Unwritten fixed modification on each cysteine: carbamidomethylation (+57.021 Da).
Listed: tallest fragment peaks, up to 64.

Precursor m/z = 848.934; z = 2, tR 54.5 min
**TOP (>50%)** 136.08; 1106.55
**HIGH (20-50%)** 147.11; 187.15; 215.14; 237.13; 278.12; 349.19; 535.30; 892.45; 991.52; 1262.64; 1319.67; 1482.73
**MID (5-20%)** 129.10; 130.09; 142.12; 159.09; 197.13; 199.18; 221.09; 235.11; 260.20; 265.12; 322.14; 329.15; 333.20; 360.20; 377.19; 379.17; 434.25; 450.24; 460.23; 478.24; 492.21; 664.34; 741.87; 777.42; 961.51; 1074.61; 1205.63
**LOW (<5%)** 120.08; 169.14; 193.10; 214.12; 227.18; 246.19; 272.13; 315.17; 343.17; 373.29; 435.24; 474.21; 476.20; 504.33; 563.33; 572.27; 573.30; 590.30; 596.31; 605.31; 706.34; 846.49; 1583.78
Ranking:
* ITYGGVDVDLETTWK (99%)
PTMs: none | Explained intensity: 79% | Backbone bonds with an ion: 14 of 14 | Observed mass: 1695.853 Da | Stretches of unproven order: none
Fragment matches:
mz,ion
136.08,Imm-Y
1106.55,y9
1319.67,y12
187.15,a2
215.14,b2
892.45,y7
237.13,int(TY-CO)
535.30,y4
147.11,y1
278.12,int(YGG)
1262.64,y11
991.52,y8
1482.73,y13
197.13,b2-H2O
777.42,y6
129.10,y1-H2O
333.20,y2
664.34,y5
360.20,b3-H2O
221.09,int(YG)
434.25,y3
1205.63,y10
265.12,int(TY)
130.09,y1-NH3
322.14,int(TYG)
329.15,int(GGVD)
377.19,int(YGGV)
379.17,int(TYGG)
741.87,y13^2+
159.09,Imm-W
214.12,int(GGV)
1583.78,y14
272.13,int(GVD)
193.10,int(YG-CO)

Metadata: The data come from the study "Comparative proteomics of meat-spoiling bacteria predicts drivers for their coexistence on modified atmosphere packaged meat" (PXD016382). The proteins had been digested by trypsin. Instrument = Q Exactive HF-X; fragmentation = HCD.